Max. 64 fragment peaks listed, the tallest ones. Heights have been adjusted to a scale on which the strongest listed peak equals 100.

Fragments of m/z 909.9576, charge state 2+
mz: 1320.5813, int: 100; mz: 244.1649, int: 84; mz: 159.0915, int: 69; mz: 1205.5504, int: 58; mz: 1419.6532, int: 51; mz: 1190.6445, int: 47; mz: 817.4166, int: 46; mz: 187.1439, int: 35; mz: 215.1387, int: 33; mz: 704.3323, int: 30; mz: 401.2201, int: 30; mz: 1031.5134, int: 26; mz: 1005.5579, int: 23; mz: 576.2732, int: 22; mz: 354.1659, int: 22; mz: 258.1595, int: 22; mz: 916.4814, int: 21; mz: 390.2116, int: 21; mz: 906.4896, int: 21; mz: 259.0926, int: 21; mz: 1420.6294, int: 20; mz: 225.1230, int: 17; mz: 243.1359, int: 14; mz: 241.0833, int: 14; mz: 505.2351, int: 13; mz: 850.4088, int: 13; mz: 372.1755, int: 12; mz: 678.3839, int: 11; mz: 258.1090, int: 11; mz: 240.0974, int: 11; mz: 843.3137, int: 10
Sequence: ELEEQGQVDLSYAIPK
How sure: 0.90
Close rivals: n/a
Chemical formula: C80H127N19O29 | Theoretical neutral mass: 1817.9047 Da | Mass error: -2.2 ppm | Bonds covered: 7 of 15 | Taxon: Aquifex aeolicus
Fragment matches:
215.1387  a2
225.1230  b2-H2O
243.1359  b2
244.1649  y2
354.1659  b3-H2O
372.1755  b3
678.3839  y6
906.4896  y8
1005.5579  y9
1190.6445  y11

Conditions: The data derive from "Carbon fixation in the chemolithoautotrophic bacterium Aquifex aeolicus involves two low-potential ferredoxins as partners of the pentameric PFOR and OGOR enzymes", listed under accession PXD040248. Species of origin: Aquifex aeolicus. Recorded for this sample: strain: VF5; material: cells; medium: SME mineral medium with H2/CO2 and thiosulfate; time: late exponential phase; extract: soluble fraction. Digestion enzyme: trypsin. Fragmentation was carried out by HCD, with Q Exactive as the instrument.